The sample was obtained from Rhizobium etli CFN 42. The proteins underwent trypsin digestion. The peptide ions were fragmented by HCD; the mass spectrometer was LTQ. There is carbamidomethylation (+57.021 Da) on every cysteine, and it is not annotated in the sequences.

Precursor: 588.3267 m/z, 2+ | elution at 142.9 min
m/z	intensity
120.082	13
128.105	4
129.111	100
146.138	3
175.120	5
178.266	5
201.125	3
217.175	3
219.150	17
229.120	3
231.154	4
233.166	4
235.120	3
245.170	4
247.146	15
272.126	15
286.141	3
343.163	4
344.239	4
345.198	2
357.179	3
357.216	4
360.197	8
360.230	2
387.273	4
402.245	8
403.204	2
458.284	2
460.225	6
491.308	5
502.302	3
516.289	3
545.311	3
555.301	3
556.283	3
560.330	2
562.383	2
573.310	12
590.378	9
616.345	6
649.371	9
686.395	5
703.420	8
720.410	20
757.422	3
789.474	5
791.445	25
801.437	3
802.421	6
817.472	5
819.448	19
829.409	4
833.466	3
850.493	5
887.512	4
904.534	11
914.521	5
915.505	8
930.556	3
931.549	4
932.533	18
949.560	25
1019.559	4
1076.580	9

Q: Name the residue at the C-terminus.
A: Arginine, symbol R.

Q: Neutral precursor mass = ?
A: The neutral mass is 1174.639 Da, from (m/z − 1.00728) × 2.

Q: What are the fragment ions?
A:
| m/z | ion |
|---|---|
| 791.445 | y7 |
| 720.410 | y6 |
| 272.126 | b3 |
| 120.082 | immonium F |
| 904.534 | y8 |
| 649.371 | y5 |
| 1076.580 | y10 |
| 175.120 | y1 |
| 887.512 | y8-NH3 |
| 1019.559 | y9 |
| 387.273 | y3 |
| 357.179 | GDLA internal |
| 286.141 | GDL internal |
| 502.302 | y4 |

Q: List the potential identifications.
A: VGDLAAFDLVR [0.99]